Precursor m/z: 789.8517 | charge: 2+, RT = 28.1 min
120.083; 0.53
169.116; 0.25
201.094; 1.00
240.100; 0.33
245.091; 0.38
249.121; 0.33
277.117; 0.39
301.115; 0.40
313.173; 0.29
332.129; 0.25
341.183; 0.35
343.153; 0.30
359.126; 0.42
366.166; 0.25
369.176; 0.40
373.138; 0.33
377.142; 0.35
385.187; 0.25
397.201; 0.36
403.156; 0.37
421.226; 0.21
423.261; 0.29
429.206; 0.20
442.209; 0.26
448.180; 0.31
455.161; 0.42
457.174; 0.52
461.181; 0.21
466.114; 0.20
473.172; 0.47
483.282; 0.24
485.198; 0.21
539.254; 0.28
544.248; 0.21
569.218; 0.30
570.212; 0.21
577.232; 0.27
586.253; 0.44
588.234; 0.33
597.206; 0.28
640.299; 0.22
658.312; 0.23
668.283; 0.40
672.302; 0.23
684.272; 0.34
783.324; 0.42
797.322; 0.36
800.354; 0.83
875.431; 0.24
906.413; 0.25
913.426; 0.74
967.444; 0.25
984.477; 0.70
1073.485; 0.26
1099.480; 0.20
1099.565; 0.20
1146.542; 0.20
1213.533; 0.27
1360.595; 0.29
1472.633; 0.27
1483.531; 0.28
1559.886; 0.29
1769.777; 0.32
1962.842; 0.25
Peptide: VDINNEDIADNFEA
Confidence in the match: 0.90
Competing matches: none close
Formula: C66H99N17O28
Calculated mass: 1577.6845 Da
Mass error: +2.7 ppm
Bonds covered: 6 of 13
Protein's organism: Homo sapiens
Order not shown by the fragments: V1-D7, E13-A14
Fragment assignments: 120.083 (Imm-F), 201.094 (y2-H2O), 301.115 (int. ADN), 366.166 (y3), 377.142 (int. DNF), 448.180 (int. ADNF), 539.254 (b5-NH3), 577.232 (y5-H2O), 668.283 (b6-NH3), 783.324 (b7-NH3), 800.354 (b7), 913.426 (b8), 967.444 (b9-NH3), 984.477 (b9), 1099.480 (b10), 1213.533 (b11), 1360.595 (b12), 1472.633 (b13-NH3)

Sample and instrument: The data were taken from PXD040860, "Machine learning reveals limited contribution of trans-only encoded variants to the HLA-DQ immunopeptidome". Sample: Homo sapiens. Recorded for this sample: run type: fraction series; strain: IHW09063; material: HLA-homozygous B lymphoblastoid cells; medium: RPMI with 15% fetal bovine serum and sodium pyruvate; extract: HLA-DQ-bound peptides (SPVL3 antibody affinity eluate); fraction: RP-HPLC fraction 21. Sample preparation did not include digestion with a protease. Instrument used: TripleTOF 5600.